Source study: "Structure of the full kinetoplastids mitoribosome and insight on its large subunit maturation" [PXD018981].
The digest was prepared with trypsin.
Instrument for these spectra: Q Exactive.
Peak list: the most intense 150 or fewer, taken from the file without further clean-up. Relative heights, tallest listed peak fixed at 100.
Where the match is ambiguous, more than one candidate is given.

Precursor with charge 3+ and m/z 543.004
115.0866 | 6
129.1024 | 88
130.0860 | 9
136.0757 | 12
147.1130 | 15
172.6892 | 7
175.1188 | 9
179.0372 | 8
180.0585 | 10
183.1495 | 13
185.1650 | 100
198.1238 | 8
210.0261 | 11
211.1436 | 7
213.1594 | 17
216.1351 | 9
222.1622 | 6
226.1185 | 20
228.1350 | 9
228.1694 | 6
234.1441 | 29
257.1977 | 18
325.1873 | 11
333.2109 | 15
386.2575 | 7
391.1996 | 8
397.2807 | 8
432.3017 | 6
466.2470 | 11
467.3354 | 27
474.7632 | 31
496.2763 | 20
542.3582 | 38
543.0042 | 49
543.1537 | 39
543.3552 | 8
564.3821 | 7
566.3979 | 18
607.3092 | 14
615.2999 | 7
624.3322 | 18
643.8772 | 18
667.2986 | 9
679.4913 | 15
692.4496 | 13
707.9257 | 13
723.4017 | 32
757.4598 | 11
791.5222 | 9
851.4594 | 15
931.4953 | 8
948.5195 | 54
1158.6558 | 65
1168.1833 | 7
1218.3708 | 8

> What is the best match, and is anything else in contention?
#1 LVKKPLPQVQYVSK (0.99)

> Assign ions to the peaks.
y1-H2O 129.10 | y1-NH3 130.09 | imm. Y 136.08 | y1 147.11 | internal PL-CO 183.15 | a2 185.17 | internal PQ-CO 198.12 | internal PL 211.14 | b2 213.16 | y2-H2O 216.14 | internal PQ 226.12 | internal QV 228.14 | internal VK 228.17 | y2 234.14 | internal KK 257.20 | internal PQV 325.19 | y3 333.21 | internal VQY 391.20 | y8-NH3^2 466.25 | internal KKPL 467.34 | y8^2 474.76 | y4 496.28 | precursor^3 543.00 | b5 566.40 | y5-NH3 607.31 | y5 624.33 | y11^2 643.88 | b6 679.49 | y12^2 707.93 | y6 723.40 | y13^2 757.46 | y7 851.46 | y8-NH3 931.50 | y8 948.52 | y10 1158.66

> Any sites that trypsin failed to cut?
Cleavage did not occur after K3; the total is 1.

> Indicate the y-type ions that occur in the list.
y1, y2, y3, y4, y5, y6, y7, y8, y10, y11, y12 and y13.